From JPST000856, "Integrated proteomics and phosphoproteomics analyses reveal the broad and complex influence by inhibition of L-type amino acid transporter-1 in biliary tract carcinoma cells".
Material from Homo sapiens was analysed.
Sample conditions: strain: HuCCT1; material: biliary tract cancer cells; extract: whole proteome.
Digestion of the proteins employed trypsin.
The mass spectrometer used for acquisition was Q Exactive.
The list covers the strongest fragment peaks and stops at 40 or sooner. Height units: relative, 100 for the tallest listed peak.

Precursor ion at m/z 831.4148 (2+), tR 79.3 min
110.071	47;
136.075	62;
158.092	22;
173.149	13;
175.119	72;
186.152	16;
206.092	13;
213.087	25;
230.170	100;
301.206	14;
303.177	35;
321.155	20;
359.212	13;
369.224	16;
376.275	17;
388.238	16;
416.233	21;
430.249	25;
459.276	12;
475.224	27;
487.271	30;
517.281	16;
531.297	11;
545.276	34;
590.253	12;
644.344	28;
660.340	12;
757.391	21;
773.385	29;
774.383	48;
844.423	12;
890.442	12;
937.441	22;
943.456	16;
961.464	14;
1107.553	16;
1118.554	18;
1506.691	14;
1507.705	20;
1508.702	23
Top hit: [+229.1629]-GQ[+0.9840]EVETSVTYYR, probability 0.95
Modified residues: a TMT 6/10/11-plex tag on the N-terminus and deamidation on Q2 | Molecular formula: C70[13C]4H113N16[15N]O26 | Calculated monoisotopic mass: 1660.8147 Da | Explained intensity: 45% | Bonds covered: 6 of 11 | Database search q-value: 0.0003 | Taxon: Homo sapiens | Precursor neutral mass: 1660.815 Da | Order not fixed by the main ion series: G1-Q2, T6-S7, V8-Y11
Interpreted peaks: y1 at 175.119, b2 at 416.233, b3 at 545.276, b4 at 644.344, b5 at 773.385, b7 at 961.464, y1-NH3 at 158.092, y2-NH3 at 321.155, b7-H2O at 943.456, a2 at 388.238, a3 at 517.281, Imm-Y at 136.075, cleaved tag at 230.170